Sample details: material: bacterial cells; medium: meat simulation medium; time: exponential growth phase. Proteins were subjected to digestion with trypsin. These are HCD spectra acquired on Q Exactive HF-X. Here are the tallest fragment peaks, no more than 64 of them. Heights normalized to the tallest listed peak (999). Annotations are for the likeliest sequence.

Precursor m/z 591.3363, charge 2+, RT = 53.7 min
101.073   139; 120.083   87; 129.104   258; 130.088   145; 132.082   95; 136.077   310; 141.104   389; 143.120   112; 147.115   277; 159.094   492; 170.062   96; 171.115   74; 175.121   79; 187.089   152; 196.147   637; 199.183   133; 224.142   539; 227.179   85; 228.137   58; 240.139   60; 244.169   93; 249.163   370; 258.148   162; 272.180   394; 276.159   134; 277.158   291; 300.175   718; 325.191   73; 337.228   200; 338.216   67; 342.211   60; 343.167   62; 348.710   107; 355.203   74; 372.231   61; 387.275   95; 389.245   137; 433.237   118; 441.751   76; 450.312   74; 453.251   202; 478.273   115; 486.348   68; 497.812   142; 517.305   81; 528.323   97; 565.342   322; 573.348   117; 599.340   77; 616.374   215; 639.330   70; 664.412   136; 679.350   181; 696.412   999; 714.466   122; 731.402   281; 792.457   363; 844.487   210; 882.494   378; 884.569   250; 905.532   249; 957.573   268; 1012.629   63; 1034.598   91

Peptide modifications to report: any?
No, there is none to report.

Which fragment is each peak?
101.073 = Imm-Q | 129.104 = y1-H2O+ | 130.088 = y1-NH3+ | 147.115 = y1+ | 159.094 = Imm-W | 228.137 = AGV internal | 244.169 = y2+ | 272.180 = a2+ | 300.175 = b2+ | 325.191 = VQP internal | 348.710 = y7++ | 355.203 = y3-NH3+ | 372.231 = y3+ | 433.237 = y8-NH3++ | 441.751 = y8++ | 453.251 = PAGVQ internal | 528.323 = y5+ | 696.412 = y7+ | 882.494 = y8+

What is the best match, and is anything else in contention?
LWWPAGVQPK
Assignment confidence: 99%

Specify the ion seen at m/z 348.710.
Peak at m/z 348.710, assigned y7++: the last 7 residues (PAGVQPK), charge 2+.

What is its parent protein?
NAD(P)-dependent oxidoreductase (RAK27_07420, A0AAW9K541, Carnobacterium maltaromaticum), residues 286 to 295.

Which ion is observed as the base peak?
m/z 696.412 = y7+; the last 7 residues (PAGVQPK), charge 1+.

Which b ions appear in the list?
b2.